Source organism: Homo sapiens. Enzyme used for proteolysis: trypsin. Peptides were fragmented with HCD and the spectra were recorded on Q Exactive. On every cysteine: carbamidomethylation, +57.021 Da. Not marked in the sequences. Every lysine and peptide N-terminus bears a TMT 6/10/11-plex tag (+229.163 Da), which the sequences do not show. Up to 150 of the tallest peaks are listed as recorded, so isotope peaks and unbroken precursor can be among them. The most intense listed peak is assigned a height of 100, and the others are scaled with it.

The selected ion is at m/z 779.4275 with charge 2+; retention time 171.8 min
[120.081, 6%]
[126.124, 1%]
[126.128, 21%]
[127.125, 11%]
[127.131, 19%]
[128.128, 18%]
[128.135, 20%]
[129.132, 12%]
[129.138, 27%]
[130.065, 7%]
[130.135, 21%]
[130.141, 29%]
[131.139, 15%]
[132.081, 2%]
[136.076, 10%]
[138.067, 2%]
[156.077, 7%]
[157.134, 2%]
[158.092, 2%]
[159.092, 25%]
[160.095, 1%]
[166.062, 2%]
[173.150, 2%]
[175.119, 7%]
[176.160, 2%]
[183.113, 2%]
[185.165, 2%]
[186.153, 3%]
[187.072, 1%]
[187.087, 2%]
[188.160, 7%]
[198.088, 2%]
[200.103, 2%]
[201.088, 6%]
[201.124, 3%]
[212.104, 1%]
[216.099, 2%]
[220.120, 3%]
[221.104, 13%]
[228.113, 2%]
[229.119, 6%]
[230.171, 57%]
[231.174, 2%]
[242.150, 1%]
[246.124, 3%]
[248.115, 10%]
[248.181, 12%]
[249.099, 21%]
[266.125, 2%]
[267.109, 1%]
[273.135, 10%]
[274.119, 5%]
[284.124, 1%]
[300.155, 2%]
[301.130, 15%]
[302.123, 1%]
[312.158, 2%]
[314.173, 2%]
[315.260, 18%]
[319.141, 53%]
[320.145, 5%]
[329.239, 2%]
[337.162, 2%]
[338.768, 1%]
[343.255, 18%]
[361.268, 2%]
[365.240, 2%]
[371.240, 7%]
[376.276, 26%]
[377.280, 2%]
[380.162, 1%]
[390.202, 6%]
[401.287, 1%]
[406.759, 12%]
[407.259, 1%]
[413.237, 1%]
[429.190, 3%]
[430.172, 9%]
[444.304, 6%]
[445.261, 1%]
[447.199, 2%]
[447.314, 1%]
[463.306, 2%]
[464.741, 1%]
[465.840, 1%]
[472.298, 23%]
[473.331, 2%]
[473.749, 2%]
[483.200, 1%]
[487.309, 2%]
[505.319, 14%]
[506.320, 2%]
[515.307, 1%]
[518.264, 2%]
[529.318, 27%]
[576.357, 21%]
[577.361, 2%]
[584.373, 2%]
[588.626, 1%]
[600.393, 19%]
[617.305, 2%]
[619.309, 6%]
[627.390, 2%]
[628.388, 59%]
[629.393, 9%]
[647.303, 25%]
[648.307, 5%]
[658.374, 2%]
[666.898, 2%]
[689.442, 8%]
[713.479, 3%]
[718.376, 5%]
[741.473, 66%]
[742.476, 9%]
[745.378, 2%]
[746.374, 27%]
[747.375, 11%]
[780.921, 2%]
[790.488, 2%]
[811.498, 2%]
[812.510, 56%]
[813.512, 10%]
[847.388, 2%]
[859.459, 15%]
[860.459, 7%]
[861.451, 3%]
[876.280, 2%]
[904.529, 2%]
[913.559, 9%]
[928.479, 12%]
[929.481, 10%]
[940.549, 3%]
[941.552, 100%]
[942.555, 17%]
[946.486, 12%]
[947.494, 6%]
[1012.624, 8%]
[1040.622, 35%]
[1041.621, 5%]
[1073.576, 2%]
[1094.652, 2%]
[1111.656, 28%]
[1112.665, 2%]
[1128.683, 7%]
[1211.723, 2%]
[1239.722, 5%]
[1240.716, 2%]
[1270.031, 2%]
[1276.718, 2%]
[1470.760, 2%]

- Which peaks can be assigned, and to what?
  y2 (319.141), y3 (447.199), y5 (617.305), b1 (343.255), b2 (472.298), b3 (529.318), b4 (628.388), b5 (741.473), b6 (812.510), b7 (941.552), b8 (1040.622), b9 (1111.656), b10 (1239.722), y2-H2O (301.130), y3-H2O (429.190), y3-NH3 (430.172), a1 (315.260), a2 (444.304), a4 (600.393), a5 (713.479), a7 (913.559), a8 (1012.624), a10 (1211.723), internal EG (187.072), internal AQ (200.103), internal AE (201.088), internal EV-CO (201.124), internal EV (229.119), internal QH (266.125), internal AEV (300.155), internal LAE (314.173), internal AQH (337.162), internal VLAE (413.237), immonium Y (136.076), intact tag (230.171), reporter (126.124), reporter (126.128), reporter (127.125), reporter (127.131), reporter (128.128), reporter (128.135), reporter (129.132), reporter (129.138), reporter (130.135), reporter (130.141), reporter (131.139), intact tag iso1 (231.174), y2 iso1 (320.145), b4 iso1 (629.393), b5 iso1 (742.476), b6 iso1 (813.512), b7 iso1 (942.555), b8 iso1 (1041.621), b9 iso1 (1112.665), b10 iso1 (1240.716)

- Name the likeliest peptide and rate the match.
  LEGVLAEVAQHY
Confidence: high
Alternative assignments: -